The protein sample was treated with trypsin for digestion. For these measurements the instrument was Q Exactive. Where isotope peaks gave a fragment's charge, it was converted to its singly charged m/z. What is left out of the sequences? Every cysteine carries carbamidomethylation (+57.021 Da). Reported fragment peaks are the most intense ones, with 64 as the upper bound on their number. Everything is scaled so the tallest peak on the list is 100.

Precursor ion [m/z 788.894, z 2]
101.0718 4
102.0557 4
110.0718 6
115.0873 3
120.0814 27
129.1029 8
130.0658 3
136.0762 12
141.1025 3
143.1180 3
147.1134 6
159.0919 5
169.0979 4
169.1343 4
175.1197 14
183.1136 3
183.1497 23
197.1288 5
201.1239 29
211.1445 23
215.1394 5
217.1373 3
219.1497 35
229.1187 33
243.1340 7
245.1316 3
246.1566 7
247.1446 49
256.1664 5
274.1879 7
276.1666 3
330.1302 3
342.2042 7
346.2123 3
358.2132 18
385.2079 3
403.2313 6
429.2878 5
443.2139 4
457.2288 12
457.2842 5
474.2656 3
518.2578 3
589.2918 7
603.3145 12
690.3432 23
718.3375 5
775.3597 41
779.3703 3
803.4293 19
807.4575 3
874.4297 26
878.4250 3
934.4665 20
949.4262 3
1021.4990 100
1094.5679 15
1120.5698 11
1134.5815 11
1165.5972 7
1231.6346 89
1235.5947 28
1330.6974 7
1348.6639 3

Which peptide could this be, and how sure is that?
DLIDVSMLTADEVR (prob. 90%)

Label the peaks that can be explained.
y9 at 1021.4990 | b2 at 229.1187 | a2 at 201.1239 | y11 at 1235.5947 | y6 at 690.3432 | y8 at 934.4665 | y7 at 803.4293 | y1 at 175.1197 | b4 at 457.2288 | y10 at 1120.5698 | y2 at 274.1879 | y5 at 589.2918 | b3 at 342.2042 | y3 at 403.2313 | immonium E at 102.0557 | y4 at 518.2578

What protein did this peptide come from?
Aminopeptidase P1, putative (Tb03.30P12.1110, Q57ZA2), residues 559 to 572.

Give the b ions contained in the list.
b2, b3 and b4.

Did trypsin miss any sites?
Missed cleavages: none.

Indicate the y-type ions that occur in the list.
y1, y2, y3, y4, y5, y6, y7, y8, y9, y10 and y11.